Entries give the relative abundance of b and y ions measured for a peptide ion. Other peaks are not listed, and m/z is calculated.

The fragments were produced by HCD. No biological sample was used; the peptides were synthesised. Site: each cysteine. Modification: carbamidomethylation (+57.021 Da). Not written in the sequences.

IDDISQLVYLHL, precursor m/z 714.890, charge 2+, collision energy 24
peak 1315.69 0.162 = y11
peak 1297.68 0.007 = b11
peak 1200.66 0.247 = y10
peak 1160.62 0.019 = b10
peak 1085.64 0.098 = y9
peak 1047.54 0.042 = b9
peak 972.55 1.000 = y8
peak 885.52 0.253 = y7
peak 884.47 0.216 = b8
peak 785.40 0.189 = b7
peak 757.46 0.336 = y6
peak 672.32 0.174 = b6
peak 658.35 0.024 = y11++
peak 649.34 0.097 = b11++
peak 644.38 0.430 = y5
peak 600.83 0.022 = y10++
peak 545.31 0.963 = y4
peak 544.26 0.092 = b5
peak 543.32 0.006 = y9++
peak 486.78 0.016 = y8++
peak 457.23 0.248 = b4
peak 382.24 0.148 = y3
peak 344.15 0.834 = b3
peak 269.16 0.276 = y2
peak 229.12 0.288 = b2
peak 132.10 0.005 = y1

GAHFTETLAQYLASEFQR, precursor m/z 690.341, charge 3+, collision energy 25
peak 1219.57 0.115 = b11
peak 1141.56 0.045 = y9
peak 1056.51 0.264 = b10
peak 1013.51 0.255 = y8
peak 928.45 0.176 = b9
peak 857.42 0.179 = b8
peak 850.44 0.437 = y7
peak 745.87 0.034 = b14++
peak 744.33 0.074 = b7
peak 737.36 1.000 = y6
peak 702.35 0.067 = b13++
peak 666.83 0.084 = b12++
peak 666.32 0.591 = y5
peak 643.28 0.033 = b6
peak 610.29 0.441 = b11++
peak 579.29 0.149 = y4
peak 571.29 0.062 = y9++
peak 528.76 0.299 = b10++
peak 514.24 0.028 = b5
peak 507.26 0.056 = y8++
peak 464.73 0.233 = b9++
peak 450.25 0.145 = y3
peak 429.21 0.088 = b8++
peak 425.72 0.067 = y7++
peak 303.18 0.060 = y2
peak 175.12 0.086 = y1

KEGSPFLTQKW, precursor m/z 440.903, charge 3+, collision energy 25
peak 822.45 0.026 = y6
peak 759.40 0.138 = b7
peak 675.38 0.360 = y5
peak 646.32 1.000 = b6
peak 562.30 0.623 = y4
peak 558.81 0.060 = b10++
peak 499.25 0.366 = b5
peak 461.25 0.114 = y3
peak 402.20 0.263 = b4
peak 338.19 0.070 = y5++
peak 333.19 0.260 = y2
peak 281.65 0.078 = y4++
peak 250.13 0.060 = b5++
peak 205.10 0.107 = y1

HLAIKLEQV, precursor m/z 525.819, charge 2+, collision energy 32
peak 933.55 0.023 = b8
peak 913.57 0.178 = y8
peak 805.49 0.143 = b7
peak 800.49 0.482 = y7
peak 729.45 0.089 = y6
peak 676.45 0.083 = b6
peak 616.37 0.173 = y5
peak 563.37 0.091 = b5
peak 488.27 0.032 = y4
peak 467.28 0.130 = b8++
peak 435.27 0.408 = b4
peak 403.25 0.087 = b7++
peak 375.19 0.031 = y3
peak 338.73 0.027 = b6++
peak 322.19 0.209 = b3
peak 282.19 0.007 = b5++
peak 251.15 1.000 = b2
peak 246.14 0.139 = y2
peak 118.09 0.036 = y1

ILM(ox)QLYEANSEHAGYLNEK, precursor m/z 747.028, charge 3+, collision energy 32
peak 1624.72 0.175 = y14
peak 1461.66 0.193 = y13
peak 1332.62 0.201 = y12
peak 1261.58 0.216 = y11
peak 1147.54 0.261 = y10
peak 933.44 0.237 = y16++
peak 931.46 0.396 = y8
peak 925.44 0.279 = b16++
peak 869.41 0.468 = y15++
peak 812.87 1.000 = y14++
peak 794.40 0.391 = y7
peak 731.33 0.463 = y13++
peak 723.37 0.449 = y6
peak 666.81 0.483 = y12++
peak 631.29 0.145 = y11++
peak 503.28 0.230 = y4
peak 502.27 0.121 = b4
peak 466.24 0.187 = y8++
peak 390.20 0.273 = y3
peak 374.21 0.176 = b3
peak 276.16 0.168 = y2
peak 227.18 0.562 = b2
peak 147.11 0.485 = y1

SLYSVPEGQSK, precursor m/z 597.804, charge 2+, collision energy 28
peak 994.48 0.186 = y9
peak 831.42 0.205 = y8
peak 744.39 0.101 = y7
peak 645.32 1.000 = y6
peak 550.29 0.009 = b5
peak 548.27 0.024 = y5
peak 497.75 0.017 = y9++
peak 451.22 0.045 = b4
peak 419.22 0.079 = y4
peak 372.70 0.020 = y7++
peak 364.19 0.069 = b3
peak 362.20 0.008 = y3
peak 323.16 0.036 = y6++
peak 234.14 0.017 = y2
peak 201.12 0.198 = b2
peak 147.11 0.006 = y1

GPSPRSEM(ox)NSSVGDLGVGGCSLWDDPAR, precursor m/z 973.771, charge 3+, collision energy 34
peak 1674.75 0.033 = y16
peak 1502.71 0.028 = y14
peak 1417.60 0.051 = b14
peak 1389.62 0.191 = y13
peak 1332.60 0.065 = y12
peak 1302.57 0.022 = b13
peak 1245.55 0.037 = b12
peak 1233.53 0.414 = y11
peak 1176.51 0.130 = y10
peak 1146.48 0.045 = b11
peak 1119.49 0.051 = y9
peak 1059.45 0.031 = b10
peak 1031.47 0.015 = y20++
peak 972.42 0.049 = b9
peak 959.46 0.123 = y8
peak 872.43 0.067 = y7
peak 858.38 0.022 = b8
peak 794.36 0.030 = b16++
peak 765.85 0.019 = b15++
peak 759.34 0.181 = y6
peak 711.34 0.036 = b7
peak 709.30 0.053 = b14++
peak 623.28 0.015 = b12++
peak 573.75 0.024 = b11++
peak 573.26 0.090 = y5
peak 530.23 0.021 = b10++
peak 495.27 0.018 = b5
peak 486.71 0.024 = b9++
peak 458.24 0.201 = y4
peak 343.21 1.000 = y3
peak 246.16 0.011 = y2
peak 242.11 0.050 = b3
peak 175.12 0.135 = y1
peak 155.08 0.056 = b2

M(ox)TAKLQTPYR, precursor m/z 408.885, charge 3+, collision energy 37
peak 976.56 0.010 = y8
peak 905.52 0.060 = y7
peak 777.43 0.575 = y6
peak 664.34 0.413 = y5
peak 536.28 0.327 = y4
peak 488.78 0.035 = y8++
peak 453.26 0.089 = y7++
peak 435.24 1.000 = y3
peak 345.19 0.024 = b6++
peak 338.18 0.299 = y2
peak 320.13 0.026 = b3
peak 249.09 0.062 = b2
peak 218.12 0.157 = y3++
peak 175.12 0.533 = y1

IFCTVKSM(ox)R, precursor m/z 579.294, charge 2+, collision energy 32
peak 1044.50 0.111 = y8
peak 897.43 0.630 = y7
peak 737.40 0.498 = y6
peak 636.35 0.239 = y5
peak 537.28 0.366 = y4
peak 522.75 1.000 = y8++
peak 522.24 0.035 = b4
peak 449.22 0.722 = y7++
peak 421.19 0.164 = b3
peak 409.19 0.205 = y3
peak 369.20 0.063 = y6++
peak 322.15 0.029 = y2
peak 318.68 0.019 = y5++
peak 261.16 0.412 = b2
peak 175.12 0.127 = y1

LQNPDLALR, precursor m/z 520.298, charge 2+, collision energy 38
peak 926.51 0.066 = y8
peak 798.45 0.962 = y7
peak 684.40 1.000 = y6
peak 587.35 0.158 = y5
peak 472.32 0.663 = y4
peak 359.24 0.126 = y3
peak 356.19 0.050 = b3
peak 342.71 0.104 = y6++
peak 288.20 0.077 = y2
peak 242.15 0.421 = b2
peak 175.12 0.216 = y1

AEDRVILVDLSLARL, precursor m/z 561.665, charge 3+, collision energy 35
peak 1211.66 0.018 = b11
peak 1124.63 0.021 = b10
peak 1011.55 0.571 = b9
peak 999.62 0.041 = y9
peak 896.52 0.125 = b8
peak 886.54 0.169 = y8
peak 806.48 0.016 = y14++
peak 797.45 0.687 = b7
peak 787.47 0.652 = y7
peak 776.45 0.018 = b14++
peak 741.95 0.039 = y13++
peak 684.37 0.547 = b6
peak 672.44 0.366 = y6
peak 571.28 0.196 = b5
peak 559.36 1.000 = y5
peak 506.28 0.029 = b9++
peak 472.32 0.343 = y4
peak 472.22 0.072 = b4
peak 448.76 0.025 = b8++
peak 399.23 0.053 = b7++
peak 359.24 0.311 = y3
peak 342.69 0.043 = b6++
peak 288.20 0.047 = y2
peak 286.15 0.022 = b5++
peak 236.67 0.009 = y4++
peak 201.09 0.036 = b2
peak 132.10 0.040 = y1

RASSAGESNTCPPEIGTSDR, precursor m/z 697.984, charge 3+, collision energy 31
peak 1232.56 0.016 = y11
peak 1131.51 0.085 = y10
peak 1121.46 0.228 = b11
peak 971.48 0.824 = y9
peak 961.43 0.136 = b10
peak 874.43 0.278 = y8
peak 860.39 0.150 = b9
peak 777.37 0.042 = y7
peak 746.34 0.141 = b8
peak 659.31 0.178 = b7
peak 648.33 0.100 = y6
peak 566.26 0.033 = y10++
peak 561.24 0.011 = b11++
peak 535.25 0.149 = y5
peak 530.27 0.039 = b6
peak 486.24 1.000 = y9++
peak 481.22 0.361 = b10++
peak 478.23 0.026 = y4
peak 473.25 0.072 = b5
peak 437.72 0.138 = y8++
peak 430.70 0.014 = b9++
peak 402.21 0.023 = b4
peak 377.18 0.025 = y3
peak 373.68 0.013 = b8++
peak 330.16 0.019 = b7++
peak 315.18 0.012 = b3
peak 175.12 0.070 = y1

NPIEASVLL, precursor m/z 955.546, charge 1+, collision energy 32
peak 711.37 0.060 = b7
peak 612.30 0.287 = b6
peak 525.27 0.504 = b5
peak 454.23 0.891 = b4
peak 325.19 1.000 = b3
peak 245.19 0.053 = y2
peak 212.10 0.293 = b2